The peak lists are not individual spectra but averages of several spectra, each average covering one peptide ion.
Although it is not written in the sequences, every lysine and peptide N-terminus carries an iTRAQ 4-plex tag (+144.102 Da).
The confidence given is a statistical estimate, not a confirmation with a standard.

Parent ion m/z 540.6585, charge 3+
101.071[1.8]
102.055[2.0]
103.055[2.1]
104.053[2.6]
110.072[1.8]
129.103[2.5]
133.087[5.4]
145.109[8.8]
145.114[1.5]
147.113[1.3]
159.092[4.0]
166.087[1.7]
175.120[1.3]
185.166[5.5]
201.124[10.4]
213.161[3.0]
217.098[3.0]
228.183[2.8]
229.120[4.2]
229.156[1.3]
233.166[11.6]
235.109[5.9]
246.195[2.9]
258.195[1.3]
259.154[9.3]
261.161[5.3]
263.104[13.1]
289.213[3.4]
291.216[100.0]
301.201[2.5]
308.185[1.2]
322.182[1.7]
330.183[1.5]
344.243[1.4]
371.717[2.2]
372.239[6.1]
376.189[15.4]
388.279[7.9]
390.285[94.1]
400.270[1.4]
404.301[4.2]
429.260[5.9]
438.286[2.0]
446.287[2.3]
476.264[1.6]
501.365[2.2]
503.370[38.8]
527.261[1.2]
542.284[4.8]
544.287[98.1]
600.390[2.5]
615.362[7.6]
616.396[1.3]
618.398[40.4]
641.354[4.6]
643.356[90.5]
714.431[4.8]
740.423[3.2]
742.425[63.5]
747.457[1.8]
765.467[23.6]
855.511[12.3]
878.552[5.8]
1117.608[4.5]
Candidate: NLGDVVLFDIVK
Confidence: secure, 99%
Mods: only the fixed ones
Chemical formula: C70[13C]6H126N16[15N]2O20
Monoisotopic mass: 1618.9538 Da
Bond coverage: 11 of 11
Annotation: cleaved tag at 145.109, int. VL-CO at 185.166, int. DI-CO at 201.124, int. VL at 213.161, int. DI at 229.120, int. LF-CO at 233.166, int. FD-CO at 235.109, b1 at 259.154, int. LF at 261.161, int. FD at 263.104, y1 at 291.216, a2 at 344.243, b2 at 372.239, int. LFD at 376.189, y2 at 390.285, b3 at 429.260, y3 at 503.370, b4-NH3 at 527.261, b4 at 544.287, y4-H2O at 600.390, a5 at 615.362, y4 at 618.398, b5 at 643.356, a6 at 714.431, b6 at 742.425, y5-H2O at 747.457, y5 at 765.467, b7 at 855.511, y6 at 878.552, b9 at 1117.608

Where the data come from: Source species: Plasmodium falciparum. Fragmentation type: HCD.